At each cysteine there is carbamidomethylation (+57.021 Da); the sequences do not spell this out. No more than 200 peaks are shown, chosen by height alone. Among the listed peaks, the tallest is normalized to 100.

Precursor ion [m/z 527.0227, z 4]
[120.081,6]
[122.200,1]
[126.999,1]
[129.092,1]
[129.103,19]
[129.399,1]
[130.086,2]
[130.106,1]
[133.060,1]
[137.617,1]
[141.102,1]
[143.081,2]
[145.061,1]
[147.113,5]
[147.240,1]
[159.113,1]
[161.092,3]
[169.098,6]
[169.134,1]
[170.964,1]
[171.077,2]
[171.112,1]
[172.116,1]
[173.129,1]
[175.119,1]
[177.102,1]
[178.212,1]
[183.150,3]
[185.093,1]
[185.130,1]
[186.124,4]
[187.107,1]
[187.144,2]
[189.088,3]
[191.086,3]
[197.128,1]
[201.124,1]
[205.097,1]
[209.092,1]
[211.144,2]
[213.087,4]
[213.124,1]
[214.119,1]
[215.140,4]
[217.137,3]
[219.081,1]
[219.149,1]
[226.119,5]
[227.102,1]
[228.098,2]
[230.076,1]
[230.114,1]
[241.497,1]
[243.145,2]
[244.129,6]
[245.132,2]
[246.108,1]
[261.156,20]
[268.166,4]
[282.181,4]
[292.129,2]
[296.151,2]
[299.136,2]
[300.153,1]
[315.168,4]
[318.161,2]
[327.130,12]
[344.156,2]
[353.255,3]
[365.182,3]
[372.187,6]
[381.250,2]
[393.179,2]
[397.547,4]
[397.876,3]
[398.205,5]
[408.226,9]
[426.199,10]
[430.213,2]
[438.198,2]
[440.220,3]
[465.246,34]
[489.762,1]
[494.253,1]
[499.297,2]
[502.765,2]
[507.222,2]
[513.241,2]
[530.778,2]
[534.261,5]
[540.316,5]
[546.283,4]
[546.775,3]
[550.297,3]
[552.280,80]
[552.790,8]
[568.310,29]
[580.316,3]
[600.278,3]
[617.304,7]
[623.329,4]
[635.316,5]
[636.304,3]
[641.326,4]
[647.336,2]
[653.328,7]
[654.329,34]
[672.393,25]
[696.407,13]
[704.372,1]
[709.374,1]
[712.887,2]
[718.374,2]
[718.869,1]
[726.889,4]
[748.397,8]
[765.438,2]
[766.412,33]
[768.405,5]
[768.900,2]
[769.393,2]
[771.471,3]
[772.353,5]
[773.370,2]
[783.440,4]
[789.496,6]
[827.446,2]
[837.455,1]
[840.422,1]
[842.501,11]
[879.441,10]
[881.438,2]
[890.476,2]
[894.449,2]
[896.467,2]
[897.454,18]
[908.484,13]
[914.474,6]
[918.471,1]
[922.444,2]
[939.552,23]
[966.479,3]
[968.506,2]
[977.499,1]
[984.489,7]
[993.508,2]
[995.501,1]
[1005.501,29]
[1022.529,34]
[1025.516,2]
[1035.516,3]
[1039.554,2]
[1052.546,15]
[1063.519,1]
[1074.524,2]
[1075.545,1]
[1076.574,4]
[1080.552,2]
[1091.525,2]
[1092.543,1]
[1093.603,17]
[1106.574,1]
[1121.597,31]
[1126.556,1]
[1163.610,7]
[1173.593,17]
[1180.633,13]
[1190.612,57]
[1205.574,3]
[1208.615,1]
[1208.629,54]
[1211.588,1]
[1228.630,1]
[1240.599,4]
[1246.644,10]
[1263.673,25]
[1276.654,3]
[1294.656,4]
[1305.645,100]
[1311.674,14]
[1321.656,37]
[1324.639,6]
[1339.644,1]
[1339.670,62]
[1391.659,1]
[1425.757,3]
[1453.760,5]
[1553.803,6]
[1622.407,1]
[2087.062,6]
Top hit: KGEGPVKPDNVSMITSGFNK, 0.99
Modified residues: none
Mass error: -0.3 ppm
Protein match: Activator of 90 kDa heat shock protein ATPase homolog 1 (LOC113505311, A0A7E5WT38)
Location: 170-189
Protein's organism: Trichoplusia ni
Measured neutral mass: 2104.062 Da
Peak identities: y5 (552.280), b13 (1339.670), b12-H2O (1190.612), b12 (1208.629), b13-H2O (1321.656), y4 (465.246), b10 (1022.529), y7 (766.412), b11 (1121.597), b6 (568.310), b10-NH3 (1005.501), y2 (261.156), y1-H2O (129.103), y8 (897.454), a11 (1093.603), a13 (1311.674), a12 (1180.633), b9 (908.484), b7 (696.407), int. PDN (327.130), y8-H2O (879.441), int. PDNV (426.199), y3 (408.226), b11-NH3^2 (552.790), y7-H2O (748.397), y9 (984.489), y6 (653.328), b2-NH3 (169.098), b4 (372.187), y2-NH3 (244.129), Imm-F (120.081), b15 (1553.803), b5-H2O^2 (226.119), a6 (540.316), y6-H2O (635.316), y1 (147.113), b15-H2O^2 (768.405), int. PD (213.087), b2 (186.124), int. IT (215.140), y15^3 (546.283), b3 (315.168), int. MI-CO (217.137), int. TS (189.088), y8-H2O^2 (440.220), y6-NH3 (636.304), y9-H2O (966.479), int. SM-CO (191.086), b6-H2O (550.297), int. TS-CO (161.092), b14-NH3^2 (718.374), y6-H2O^2 (318.161), int. SGF (292.129), int. TSGF (393.179), int. TS-H2O (171.077), int. TSG-H2O (228.098), y2-H2O (243.145), int. IT-CO (187.144), b10-H2O^2 (502.765), int. MI (245.132), b9-H2O (890.476), y1-NH3 (130.086), b15-H2O^2 13C (768.900), y13-H2O (1391.659), b14-NH3^2 13C (718.869), int. GF-CO (177.102), int. TSG (246.108), int. SM (219.081), int. NV (214.119), int. GF (205.097), int. PV (197.128), b17-H2O^2 (840.422), int. SG (145.061), int. VS (187.107), y1-H2O 13C (130.106), int. PD-CO (185.093), int. DN (230.076), int. PV-CO (169.134), int. VS-CO (159.113)

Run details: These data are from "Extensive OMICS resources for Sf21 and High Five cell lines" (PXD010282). Organisms in this study: Spodoptera frugiperda and Trichoplusia ni. The proteins underwent trypsin digestion. These are deconvoluted peaks, so an ion of higher charge, the precursor included, can appear at its 1+ m/z.